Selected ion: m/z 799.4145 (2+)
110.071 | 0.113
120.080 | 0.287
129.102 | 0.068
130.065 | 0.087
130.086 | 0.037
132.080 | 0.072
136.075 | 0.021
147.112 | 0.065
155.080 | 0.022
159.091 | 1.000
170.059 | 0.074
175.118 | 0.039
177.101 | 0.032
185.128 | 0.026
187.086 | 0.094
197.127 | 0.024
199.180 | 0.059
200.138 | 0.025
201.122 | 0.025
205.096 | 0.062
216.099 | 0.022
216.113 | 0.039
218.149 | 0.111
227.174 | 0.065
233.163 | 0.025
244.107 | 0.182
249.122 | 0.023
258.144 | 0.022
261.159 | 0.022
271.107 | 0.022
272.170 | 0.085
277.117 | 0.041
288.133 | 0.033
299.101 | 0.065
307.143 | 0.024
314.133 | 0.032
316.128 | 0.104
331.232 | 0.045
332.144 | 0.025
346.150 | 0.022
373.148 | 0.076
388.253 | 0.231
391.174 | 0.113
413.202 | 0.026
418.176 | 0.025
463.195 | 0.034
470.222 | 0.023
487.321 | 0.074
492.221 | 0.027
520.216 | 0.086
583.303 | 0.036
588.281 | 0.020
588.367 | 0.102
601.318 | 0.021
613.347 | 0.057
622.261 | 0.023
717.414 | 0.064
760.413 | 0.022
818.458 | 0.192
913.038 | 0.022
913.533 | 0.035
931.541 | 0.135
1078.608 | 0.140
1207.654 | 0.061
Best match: FGWEFLTETVGLAK
How sure: 0.99
Calculated monoisotopic mass: 1596.8188 Da | Protein match: Alanine--tRNA ligase (alaS, A0A0K2GD80) | Protein's organism: Nitrospira moscoviensis | Order taken from the database: F1-G2
Matched peaks: 159.091 -> immonium W, 120.080 -> immonium F, 388.253 -> y4, 818.458 -> y8, 244.107 -> internal GW, 1078.608 -> y10, 931.541 -> y9, 391.174 -> b3, 218.149 -> y2, 316.128 -> internal WE, 588.367 -> y6, 187.086 -> b2-H2O, 520.216 -> b4, 373.148 -> internal GWE, 487.321 -> y5, 129.102 -> y1-H2O, 147.112 -> y1, 717.414 -> y7, 205.096 -> b2, 1207.654 -> y11, 331.232 -> y3, 277.117 -> internal EF, 216.113 -> internal GW-CO, 130.086 -> y1-NH3, 913.533 -> y9-H2O, 463.195 -> internal WEF, 288.133 -> internal WE-CO, 314.133 -> internal TET-H2O, 177.101 -> a2, 492.221 -> a4, 185.128 -> internal LA, 200.138 -> y2-H2O, 332.144 -> internal TET, 233.163 -> internal FL-CO, 201.122 -> y2-NH3, 249.122 -> internal EF-CO, 261.159 -> internal FL, 258.144 -> internal TVG

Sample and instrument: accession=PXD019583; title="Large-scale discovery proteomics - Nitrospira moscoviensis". Species: Nitrospira moscoviensis. Sample details: run type: fraction series; strain: M-1; genome: NZ_CP011801.1; material: cells; medium: NOB mineral salts medium with nitrite; setting: membrane bioreactor, steady state; extract: soluble protein fraction, high pH reversed-phase fractionated; fraction: high pH fraction 8. Digestion protease: trypsin. The experiment used Q Exactive as its mass spectrometer.